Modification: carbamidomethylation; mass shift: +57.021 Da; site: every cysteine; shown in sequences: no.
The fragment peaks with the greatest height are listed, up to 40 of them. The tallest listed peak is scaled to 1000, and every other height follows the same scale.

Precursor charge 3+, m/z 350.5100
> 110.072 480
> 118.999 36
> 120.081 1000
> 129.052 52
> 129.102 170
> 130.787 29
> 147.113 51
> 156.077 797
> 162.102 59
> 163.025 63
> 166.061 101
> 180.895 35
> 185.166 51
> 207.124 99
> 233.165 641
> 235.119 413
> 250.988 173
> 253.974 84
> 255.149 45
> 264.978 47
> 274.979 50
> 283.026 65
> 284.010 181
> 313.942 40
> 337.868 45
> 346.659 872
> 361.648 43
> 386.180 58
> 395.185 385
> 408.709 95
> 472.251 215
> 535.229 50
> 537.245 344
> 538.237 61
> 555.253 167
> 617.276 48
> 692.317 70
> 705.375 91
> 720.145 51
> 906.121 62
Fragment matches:
y1: 156.077
y2: 255.149
y5: 555.253
y6: 692.317
y6(2+): 346.659
y7(2+): 395.185
y5-H2O: 537.245
y7-H2O(2+): 386.180
a2: 233.165
internal PH-CO: 207.124
internal PH: 235.119
internal PHENG: 535.229
immonium H: 110.072
immonium F: 120.081
Potential peptides:
1. FIPHENGVH | 99%
Mods: none
Elemental formula: C48H68N14O13
Calculated monoisotopic mass: 1048.5090 Da
Precursor error: -0.8 ppm
Matched intensity: 73%

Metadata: Organism(s): Homo sapiens. The fragmentation method was HCD.